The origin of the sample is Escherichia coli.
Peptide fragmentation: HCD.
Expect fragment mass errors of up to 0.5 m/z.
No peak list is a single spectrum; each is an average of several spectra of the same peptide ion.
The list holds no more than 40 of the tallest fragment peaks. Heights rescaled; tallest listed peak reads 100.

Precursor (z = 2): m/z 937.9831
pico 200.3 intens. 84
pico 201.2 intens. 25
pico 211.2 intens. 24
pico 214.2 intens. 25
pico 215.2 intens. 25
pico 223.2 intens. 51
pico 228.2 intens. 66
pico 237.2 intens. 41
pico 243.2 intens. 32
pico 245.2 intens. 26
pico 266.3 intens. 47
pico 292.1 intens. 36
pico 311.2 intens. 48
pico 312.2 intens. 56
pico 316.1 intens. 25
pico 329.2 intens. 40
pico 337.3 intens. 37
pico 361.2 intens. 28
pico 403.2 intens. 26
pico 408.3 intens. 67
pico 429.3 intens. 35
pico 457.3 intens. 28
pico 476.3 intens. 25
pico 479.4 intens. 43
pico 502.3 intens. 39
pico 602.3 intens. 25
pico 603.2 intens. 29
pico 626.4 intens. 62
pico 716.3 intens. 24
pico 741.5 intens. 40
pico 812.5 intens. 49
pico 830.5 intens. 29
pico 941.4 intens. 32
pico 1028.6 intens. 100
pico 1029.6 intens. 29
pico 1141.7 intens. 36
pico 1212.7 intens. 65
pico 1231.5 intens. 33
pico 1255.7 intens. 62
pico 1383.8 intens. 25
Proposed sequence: QVTYQNLSEADFAAAL(+6)K 99%
Theoretical neutral mass: 1873.9517 Da; Matched intensity: 65%; Bond coverage: 14 of 16; Protein's organism: Escherichia coli; Order not fixed by the main ion series: Q1-V2, L16-K17
Assigned peaks:
| m/z | ion |
|---|---|
| 200.3 | a2 |
| 211.2 | b2-NH3 |
| 228.2 | b2 |
| 266.3 | y2 |
| 311.2 | b3-H2O |
| 312.2 | b3-NH3 |
| 329.2 | b3 |
| 337.3 | y3 |
| 408.3 | y4 |
| 479.4 | y5 |
| 602.3 | b5-H2O |
| 603.2 | b5-NH3 |
| 626.4 | y6 |
| 716.3 | b6-H2O |
| 741.5 | y7 |
| 812.5 | y8 |
| 830.5 | b7-NH3 |
| 941.4 | y9 |
| 1028.6 | y10 |
| 1029.6 | y10 isotope |
| 1141.7 | y11 |
| 1255.7 | y12 |
| 1383.8 | y13 |